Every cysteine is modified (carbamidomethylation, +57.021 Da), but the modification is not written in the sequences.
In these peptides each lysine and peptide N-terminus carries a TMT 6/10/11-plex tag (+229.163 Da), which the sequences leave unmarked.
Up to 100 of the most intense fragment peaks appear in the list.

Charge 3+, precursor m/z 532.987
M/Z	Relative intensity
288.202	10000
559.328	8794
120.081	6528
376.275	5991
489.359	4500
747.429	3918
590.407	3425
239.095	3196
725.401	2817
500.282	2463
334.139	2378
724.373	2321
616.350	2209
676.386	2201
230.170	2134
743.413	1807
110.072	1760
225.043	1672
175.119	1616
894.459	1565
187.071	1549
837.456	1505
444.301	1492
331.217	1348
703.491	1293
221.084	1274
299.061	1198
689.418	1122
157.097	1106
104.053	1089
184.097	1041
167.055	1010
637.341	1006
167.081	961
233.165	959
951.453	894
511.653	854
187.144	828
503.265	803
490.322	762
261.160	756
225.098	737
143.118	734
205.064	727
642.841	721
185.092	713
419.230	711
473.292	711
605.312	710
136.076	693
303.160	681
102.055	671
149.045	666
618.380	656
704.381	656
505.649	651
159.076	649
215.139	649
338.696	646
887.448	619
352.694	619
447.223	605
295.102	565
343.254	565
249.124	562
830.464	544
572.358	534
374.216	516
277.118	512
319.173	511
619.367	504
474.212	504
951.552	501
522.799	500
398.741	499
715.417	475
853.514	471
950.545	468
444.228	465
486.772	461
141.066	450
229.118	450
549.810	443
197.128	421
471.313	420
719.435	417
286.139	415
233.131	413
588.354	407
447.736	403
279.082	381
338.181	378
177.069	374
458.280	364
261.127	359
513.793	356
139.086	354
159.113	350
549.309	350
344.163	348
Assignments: 376.28 = y1 +K | 489.36 = y2 +L | 590.41 = y3 +T | 703.49 = y4 +L | 343.25 = b1 +L | 490.32 = b2 +F | 619.37 = b3 +E | 676.39 = b4 +G | 747.43 = b5 +A | 894.46 = b6 +M(ox) | 830.46 = b6-CH4SO | 511.65 = precursor-CH4SO+++ | 334.14 = int(FEG) | 102.06 = imm E | 104.05 = imm M | 120.08 = imm F | 230.17 = tag ion
Assignment: LFEGAM(ox)LTLK, confident
Formula: C68[13C]8H127N13[15N]2O19S
Cleavages seen: 9 of 9
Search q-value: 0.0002
Measured neutral mass: 1595.939 Da

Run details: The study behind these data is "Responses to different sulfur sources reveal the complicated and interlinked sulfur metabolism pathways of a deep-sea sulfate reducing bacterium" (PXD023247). The sample derives from Oceanidesulfovibrio marinus. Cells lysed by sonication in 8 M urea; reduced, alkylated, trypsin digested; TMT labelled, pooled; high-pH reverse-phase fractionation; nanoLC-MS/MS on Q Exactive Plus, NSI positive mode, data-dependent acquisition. The sample: run type: fraction series; strain: CS1; material: cells. Proteins were cut into peptides with trypsin. The measurements used Q Exactive Plus as the mass spectrometer and HCD for fragmentation.